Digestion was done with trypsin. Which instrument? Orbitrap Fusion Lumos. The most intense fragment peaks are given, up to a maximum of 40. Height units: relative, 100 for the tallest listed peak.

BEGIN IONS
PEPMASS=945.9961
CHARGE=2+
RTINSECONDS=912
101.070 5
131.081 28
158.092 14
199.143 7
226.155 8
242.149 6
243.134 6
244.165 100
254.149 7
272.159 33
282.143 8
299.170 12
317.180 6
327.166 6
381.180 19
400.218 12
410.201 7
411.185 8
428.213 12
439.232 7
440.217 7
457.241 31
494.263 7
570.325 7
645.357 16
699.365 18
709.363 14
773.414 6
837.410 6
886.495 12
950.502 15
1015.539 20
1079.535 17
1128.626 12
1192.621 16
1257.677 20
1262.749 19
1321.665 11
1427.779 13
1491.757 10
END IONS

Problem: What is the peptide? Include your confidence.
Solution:
* TLQNLEIELQSQLSM(+15.99)K | confident

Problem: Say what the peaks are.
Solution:
ion	m/z
immonium Q	101.070
y3-CH4SO	317.180
y3	381.180
b4-H2O	439.232
b4-NH3	440.217
b4	457.241
y4	494.263
b5	570.325
y6-CH4SO	645.357
b6	699.365
y6	709.363
y7-CH4SO	773.414
y7	837.410
y8-CH4SO	886.495
y8	950.502
y9-CH4SO	1015.539
y9	1079.535
y10-CH4SO	1128.626
y10	1192.621
y11	1321.665

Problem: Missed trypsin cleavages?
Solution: No missed sites.

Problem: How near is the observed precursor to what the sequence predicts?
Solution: Theoretical m/z = 945.9957, thus error = +0.4 ppm.